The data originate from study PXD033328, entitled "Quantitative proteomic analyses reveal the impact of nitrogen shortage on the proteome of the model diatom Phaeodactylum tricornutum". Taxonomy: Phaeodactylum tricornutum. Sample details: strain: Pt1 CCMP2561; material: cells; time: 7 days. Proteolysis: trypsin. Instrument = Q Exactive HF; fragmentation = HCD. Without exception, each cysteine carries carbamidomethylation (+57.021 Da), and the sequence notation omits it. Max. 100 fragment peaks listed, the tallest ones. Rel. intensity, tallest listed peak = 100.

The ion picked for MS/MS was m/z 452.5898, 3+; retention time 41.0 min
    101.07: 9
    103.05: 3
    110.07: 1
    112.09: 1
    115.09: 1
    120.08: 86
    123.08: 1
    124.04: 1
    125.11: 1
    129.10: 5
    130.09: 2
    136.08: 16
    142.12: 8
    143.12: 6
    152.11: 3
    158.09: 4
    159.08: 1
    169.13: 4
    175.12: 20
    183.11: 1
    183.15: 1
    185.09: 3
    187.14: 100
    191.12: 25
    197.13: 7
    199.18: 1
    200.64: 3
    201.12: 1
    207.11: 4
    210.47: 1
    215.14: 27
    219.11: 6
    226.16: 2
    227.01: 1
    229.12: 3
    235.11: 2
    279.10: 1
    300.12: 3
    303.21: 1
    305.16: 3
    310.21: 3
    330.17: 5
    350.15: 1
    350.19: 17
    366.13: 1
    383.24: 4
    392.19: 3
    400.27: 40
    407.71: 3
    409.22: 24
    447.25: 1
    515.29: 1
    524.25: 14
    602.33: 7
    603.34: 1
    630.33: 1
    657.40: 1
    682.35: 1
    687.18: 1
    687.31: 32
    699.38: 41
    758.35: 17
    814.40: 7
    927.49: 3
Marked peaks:
y(1) +R: 175.12
y(2) +K: 303.21
y(3) +P: 400.27
y(3)++: 200.64
y(4) +D: 515.29
y(5) +S: 602.33
y(6) +P: 699.38
y(6)++: 350.19
y(7) +D: 814.40
y(7)++: 407.71
y(8) +L: 927.49
b(2) +TL: 215.14
y(1)-NH3: 158.09
y(3)-NH3: 383.24
y(6)-NH3: 682.35
b(2)-H2O: 197.13
b(3)-H2O: 310.21
a(2): 187.14
int. PS: 185.09
int. LD-CO: 201.12
int. PK: 226.16
int. LD: 229.12
int. DPS: 300.12
int. TLD: 330.17
imm. R-NH3: 112.09
What it could be:
- TLLTLDPSDPKR 99%
Error: +1.4 ppm
Share of listed intensity explained: 51%
Bonds covered: 9 of 11
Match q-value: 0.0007
From protein: Small ribosomal subunit protein uS4 N-terminal domain-containing protein (PTTT1_LOCUS29513, A0A8J9X856)
Measured neutral mass: 1354.748 Da